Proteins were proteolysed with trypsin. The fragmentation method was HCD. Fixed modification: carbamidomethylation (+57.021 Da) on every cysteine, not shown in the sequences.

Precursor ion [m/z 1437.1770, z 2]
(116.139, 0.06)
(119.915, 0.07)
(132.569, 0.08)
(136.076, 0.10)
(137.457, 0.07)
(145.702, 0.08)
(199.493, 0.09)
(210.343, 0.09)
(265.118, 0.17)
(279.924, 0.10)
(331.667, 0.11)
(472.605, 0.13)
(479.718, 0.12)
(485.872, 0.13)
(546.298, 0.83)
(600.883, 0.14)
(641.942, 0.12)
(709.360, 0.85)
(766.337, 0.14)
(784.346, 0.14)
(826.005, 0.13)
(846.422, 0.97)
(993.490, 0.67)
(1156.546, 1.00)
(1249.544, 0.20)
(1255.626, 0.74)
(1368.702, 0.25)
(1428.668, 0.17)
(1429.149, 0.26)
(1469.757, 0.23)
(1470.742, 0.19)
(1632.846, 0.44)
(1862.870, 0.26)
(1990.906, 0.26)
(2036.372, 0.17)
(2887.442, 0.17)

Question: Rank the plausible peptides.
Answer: YTLDQYVENDYTIVYFHYGLNSR - 99%

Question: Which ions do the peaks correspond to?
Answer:
m/z 546.298: y5+
m/z 709.360: y6+
m/z 846.422: y7+
m/z 993.490: y8+
m/z 1156.546: y9+
m/z 1255.626: y10+
m/z 1368.702: y11+
m/z 1469.757: y12+
m/z 1990.906: y16+
m/z 265.118: b2+
m/z 784.346: b6+
m/z 766.337: b6-H2O+
m/z 1862.870: b15-H2O+
m/z 1428.668: precursor-NH3++
m/z 136.076: imm Y

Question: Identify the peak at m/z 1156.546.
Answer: The peak at m/z 1156.546 comes from y9+, that is, the last 9 residues (YFHYGLNSR), charge 1+.